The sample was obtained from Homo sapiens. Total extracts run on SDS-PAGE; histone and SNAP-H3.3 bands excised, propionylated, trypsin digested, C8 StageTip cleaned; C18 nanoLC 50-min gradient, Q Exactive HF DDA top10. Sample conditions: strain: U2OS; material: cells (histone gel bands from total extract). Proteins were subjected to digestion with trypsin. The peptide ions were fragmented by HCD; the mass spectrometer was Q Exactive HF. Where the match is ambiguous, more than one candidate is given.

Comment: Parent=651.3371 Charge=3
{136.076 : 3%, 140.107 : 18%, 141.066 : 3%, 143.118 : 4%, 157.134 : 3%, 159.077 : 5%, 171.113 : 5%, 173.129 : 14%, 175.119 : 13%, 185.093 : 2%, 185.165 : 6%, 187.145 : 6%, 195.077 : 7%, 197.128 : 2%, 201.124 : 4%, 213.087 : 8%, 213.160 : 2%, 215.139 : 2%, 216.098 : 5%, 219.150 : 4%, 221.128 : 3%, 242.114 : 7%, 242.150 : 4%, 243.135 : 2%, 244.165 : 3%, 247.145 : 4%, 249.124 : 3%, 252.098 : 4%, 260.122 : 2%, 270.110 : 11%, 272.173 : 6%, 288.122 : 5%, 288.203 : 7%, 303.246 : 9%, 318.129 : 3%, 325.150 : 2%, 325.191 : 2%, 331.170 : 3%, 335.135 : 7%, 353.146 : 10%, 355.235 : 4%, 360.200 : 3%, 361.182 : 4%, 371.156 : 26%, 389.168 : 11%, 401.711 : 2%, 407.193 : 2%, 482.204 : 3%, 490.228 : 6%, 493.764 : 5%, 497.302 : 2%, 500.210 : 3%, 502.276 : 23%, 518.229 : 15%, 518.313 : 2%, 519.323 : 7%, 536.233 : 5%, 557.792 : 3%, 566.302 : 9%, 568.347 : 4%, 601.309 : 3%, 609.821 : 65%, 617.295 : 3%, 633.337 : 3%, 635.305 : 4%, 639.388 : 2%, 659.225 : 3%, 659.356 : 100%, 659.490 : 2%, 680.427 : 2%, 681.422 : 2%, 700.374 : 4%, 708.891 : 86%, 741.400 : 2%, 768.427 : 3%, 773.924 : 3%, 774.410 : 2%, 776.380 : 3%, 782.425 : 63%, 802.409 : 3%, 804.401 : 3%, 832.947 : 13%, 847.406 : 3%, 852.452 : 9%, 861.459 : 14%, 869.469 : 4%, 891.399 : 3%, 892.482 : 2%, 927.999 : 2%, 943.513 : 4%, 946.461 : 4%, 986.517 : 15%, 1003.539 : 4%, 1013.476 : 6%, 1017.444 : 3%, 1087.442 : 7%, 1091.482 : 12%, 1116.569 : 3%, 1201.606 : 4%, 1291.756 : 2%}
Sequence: [Acetyl]-STGTFVVSQPLNYRGGAR, 0.99
Modifications: acetylation on the N-terminus
Chemical formula: C85H134N26O27
Precursor mass error: -0.9 ppm
Explained intensity: 68%
Backbone bonds with an ion: 10 of 17
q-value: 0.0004
Source protein: 4-trimethylaminobutyraldehyde dehydrogenase (ALDH9A1, P49189)
Position in protein: 2-19
Protein's organism: Homo sapiens
Order taken from the database: S1-T2, P10-R14, G15-A17
What each peak is: 136.08 is Y immonium; 141.07 is internal-TG-H2O; 159.08 is internal-TG; 175.12 is y1; 213.09 is b2-H2O; 216.10 is internal-SQ; 219.15 is internal-FV-CO; 221.13 is internal-TF-CO; 247.15 is internal-FV; 249.12 is internal-TF; 260.12 is a3; 270.11 is b3-H2O; 288.12 is b3; 360.20 is y4; 371.16 is b4-H2O; 389.17 is b4; 407.19 is internal-TGTF; 493.76 is y9-NH3++; 502.28 is y9++; 518.23 is b5-H2O; 536.23 is b5; 557.79 is y10-NH3++; 566.30 is y10++; 601.31 is y11-NH3++; 609.82 is y11++; 617.30 is b6-H2O; 635.31 is b6; 659.36 is y12++; 700.37 is y13-NH3++; 708.89 is y13++; 776.38 is y7-NH3; 782.43 is y14++; 832.95 is y15++; 852.45 is y16-H2O++; 861.46 is y16++; 986.52 is y9-NH3; 1003.54 is y9; 1201.61 is y11-NH3